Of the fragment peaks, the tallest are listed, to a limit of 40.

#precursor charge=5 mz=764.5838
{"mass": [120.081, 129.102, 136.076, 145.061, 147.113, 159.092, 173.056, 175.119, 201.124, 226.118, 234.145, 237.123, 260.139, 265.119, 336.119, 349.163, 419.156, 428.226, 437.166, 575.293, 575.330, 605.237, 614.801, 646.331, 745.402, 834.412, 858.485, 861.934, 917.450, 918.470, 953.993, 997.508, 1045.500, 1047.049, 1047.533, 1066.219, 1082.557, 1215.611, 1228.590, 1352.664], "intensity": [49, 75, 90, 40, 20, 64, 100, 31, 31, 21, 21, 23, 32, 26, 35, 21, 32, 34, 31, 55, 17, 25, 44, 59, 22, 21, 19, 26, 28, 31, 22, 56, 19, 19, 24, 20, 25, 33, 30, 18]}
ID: (+43.01)-EYTWPNHLLGSDKAAVSALLEQHGLQGDVAFGHSK, 0.99
Explained intensity: 82%
Bond coverage: 20 of 34
Source protein: Unconventional myosin-Ig (MYO1G, B0I1T2)
Position in protein: 656-690
Order taken from the database: P5-A14, L20-Q22, G24-L25, G27-D28, G32-H33
Fragment annotation:
ion	m/z
y1	147.113
y2	234.145
y4	428.226
y5	575.293
y6	646.331
y7	745.402
y9	917.450
y10	1045.500
y12	1215.611
y13	1352.664
y16(2+)	861.934
y17(2+)	918.470
y18(2+)	953.993
y19(2+)	997.508
y20(2+)	1047.049
y21(2+)	1082.557
y31(3+)	1066.219
b1	173.056
b2	336.119
b3	437.166
y1-H2O	129.102
b3-H2O	419.156
b4-H2O	605.237
a1	145.061
int YT-CO	237.123
int YT	265.119
int PNH	349.163
int PNHLL	575.330
imm(F)	120.081
imm(Y)	136.076
imm(W)	159.092

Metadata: Source species: Homo sapiens. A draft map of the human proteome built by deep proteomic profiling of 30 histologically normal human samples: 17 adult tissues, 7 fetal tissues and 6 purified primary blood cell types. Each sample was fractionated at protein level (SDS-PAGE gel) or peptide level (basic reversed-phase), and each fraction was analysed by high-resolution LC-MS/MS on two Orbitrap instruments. Sample details: clinical group: histologically normal; time: adult; material: natural killer cells; extract: basic reversed-phase peptide fractionation; method: basic reversed-phase fractionation, LTQ Orbitrap Elite; fraction: 27. Tandem mass spectra were obtained by HCD.